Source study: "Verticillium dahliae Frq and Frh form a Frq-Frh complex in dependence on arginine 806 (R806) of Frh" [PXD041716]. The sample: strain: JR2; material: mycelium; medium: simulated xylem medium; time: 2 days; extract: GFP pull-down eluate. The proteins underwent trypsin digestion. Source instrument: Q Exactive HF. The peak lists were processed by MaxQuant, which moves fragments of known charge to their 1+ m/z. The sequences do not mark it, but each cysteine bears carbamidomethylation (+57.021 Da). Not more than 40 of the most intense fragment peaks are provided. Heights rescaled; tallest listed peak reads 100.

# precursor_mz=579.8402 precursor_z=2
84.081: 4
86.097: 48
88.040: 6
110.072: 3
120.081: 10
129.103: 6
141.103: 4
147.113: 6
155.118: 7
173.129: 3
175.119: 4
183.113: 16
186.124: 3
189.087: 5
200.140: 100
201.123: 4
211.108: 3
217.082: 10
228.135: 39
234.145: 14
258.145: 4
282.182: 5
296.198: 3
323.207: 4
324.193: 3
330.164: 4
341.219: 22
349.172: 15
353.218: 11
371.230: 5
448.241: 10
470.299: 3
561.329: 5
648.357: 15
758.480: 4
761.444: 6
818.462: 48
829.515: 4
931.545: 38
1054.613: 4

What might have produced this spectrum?
NLLGLSLVDSK (confidence 99%)

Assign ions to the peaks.
imm(K-NH3) 84.081 | imm(L/I) 86.097 | imm(D) 88.040 | y1-H2O+ 129.103 | y1+ 147.113 | int. LS-CO 173.129 | int. LS-H2O 183.113 | a2+ 200.140 | int. LS 201.123 | b2-NH3+ 211.108 | b2+ 228.135 | y2+ 234.145 | int. GLS 258.145 | b3-H2O+ 323.207 | b3-NH3+ 324.193 | b3+ 341.219 | y3+ 349.172 | int. LGLS 371.230 | y4+ 448.241 | y5+ 561.329 | y6+ 648.357 | y7+ 761.444 | y8+ 818.462 | y9+ 931.545

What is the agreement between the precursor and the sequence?
The mass error is +0.2 ppm, as the calculated m/z is 579.8401.

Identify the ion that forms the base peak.
It is a2+ at m/z 200.140: the first 2 residues (NL), charge 1+, minus CO.

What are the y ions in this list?
y1, y2, y3, y4, y5, y6, y7, y8 and y9.